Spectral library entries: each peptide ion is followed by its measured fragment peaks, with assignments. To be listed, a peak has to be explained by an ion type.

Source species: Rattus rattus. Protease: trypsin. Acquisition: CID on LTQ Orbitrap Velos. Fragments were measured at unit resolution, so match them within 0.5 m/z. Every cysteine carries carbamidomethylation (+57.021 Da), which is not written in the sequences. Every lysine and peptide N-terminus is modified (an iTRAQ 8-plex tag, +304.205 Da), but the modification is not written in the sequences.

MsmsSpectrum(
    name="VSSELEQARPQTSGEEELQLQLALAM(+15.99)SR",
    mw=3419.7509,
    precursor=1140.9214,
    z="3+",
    mz_values=np.array([404.3,707.5,820.5,949.6,950.7,952.9,1017.2,1018.6,1077.7,1081.8,1202.3,1258.9,1259.8,1304.8,1322.9,1358.0,1379.5,1414.9,1471.4,1507.0,1509.6,1518.0,1518.8]),
    intensity_values=np.array([68.8,38.4,30.7,47.0,21.2,32.6,39.9,19.2,18.9,77.6,73.4,28.0,26.6,38.9,43.5,24.4,25.4,50.4,27.6,26.3,100.0,42.1,25.8]),
    assignment=["b1","b4","b5","b6","b6 M+1","b15++","b16++","y9","b7","b17++","b19++","b20++","y11","b9","b21++","y24++","b22++","b23++","b24++","b25++","y27++","y13","y13 M+1"]
)
Certainty: high

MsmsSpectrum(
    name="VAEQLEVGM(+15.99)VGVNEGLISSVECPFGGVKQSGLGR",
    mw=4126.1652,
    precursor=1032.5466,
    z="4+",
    mz_values=np.array([404.3,604.4,732.4,834.0,845.7,888.8,898.7,948.2,974.7,975.6,991.8,1035.2,1073.7,1091.9,1130.7,1132.9,1148.4,1157.9,1166.8,1176.9,1231.4,1241.3,1277.6,1278.7,1298.4,1376.1,1426.0,1433.8,1532.8,1533.8]),
    intensity_values=np.array([13.5,13.1,13.5,26.0,17.5,50.0,72.8,31.4,49.0,22.7,78.6,22.4,100.0,58.2,20.9,8.9,19.9,24.8,8.3,53.3,22.9,15.3,23.4,10.9,37.5,31.1,14.7,11.2,36.0,25.4]),
    assignment=["b1","b3","b4","y13++","b5","b14++","y14++","y15++","b6","b6 M+1","y16++","y17++","b7 or b18++","y18++","b8","y30+++","y19++","b20-H2O++","b20++","y20++","b21++","y21++","b9","b9 M+1","y22++","y24++","y25++","b11","b12","b12 M+1"]
)
Certainty: high

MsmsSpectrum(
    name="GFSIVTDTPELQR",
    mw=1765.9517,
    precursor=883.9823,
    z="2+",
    mz_values=np.array([362.3,416.3,481.3,509.3,578.4,596.4,642.4,643.4,681.5,691.5,692.6,709.5,710.5,725.5,743.5,744.5,808.6,809.6,858.6,891.6,909.6,959.6,960.5,1006.7,1007.7,1024.6,1025.6,1058.6,1059.7,1125.7,1171.7,1172.7,1258.7,1259.7,1351.7,1405.8,1406.7]),
    intensity_values=np.array([8.9,9.6,10.4,11.7,12.2,14.8,17.0,4.6,7.7,15.1,5.0,16.3,5.4,4.6,100.0,34.9,22.4,8.4,8.7,5.5,3.9,22.8,7.8,5.6,3.9,68.5,32.8,29.4,15.2,7.6,11.5,5.4,20.4,8.7,4.5,5.3,4.2]),
    assignment=["b1","y3","a2","b2","b3-H2O","b3","y5","y5 M+1","a4","b4-H2O","b4-H2O M+1","b4","b4 M+1","y6-H2O","y6","y6 M+1","b5","b5 M+1","y7","b6-H2O","b6","y8","y8 M+1","b7-H2O","b7-H2O M+1","b7","b7 M+1","y9","y9 M+1","b8","y10","y10 M+1","y11","y11 M+1","b10","y12","y12 M+1"]
)
Certainty: high

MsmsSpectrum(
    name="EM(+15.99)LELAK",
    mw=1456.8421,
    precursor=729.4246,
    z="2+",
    mz_values=np.array([434.4,451.4,452.4,522.3,581.3,635.5,694.4,764.5,765.6,823.5,824.6,877.7,878.7,936.6,937.5,1024.6,1025.7]),
    intensity_values=np.array([97.8,100.0,15.5,49.8,31.0,82.6,37.2,37.5,13.2,42.1,15.0,37.7,14.2,44.0,12.9,48.6,22.8]),
    assignment=["b1","y1","y1 M+1","y2","b2","y3","b3","y4","y4 M+1","b4","b4 M+1","y5","y5 M+1","b5","b5 M+1","y6","y6 M+1"]
)
Certainty: high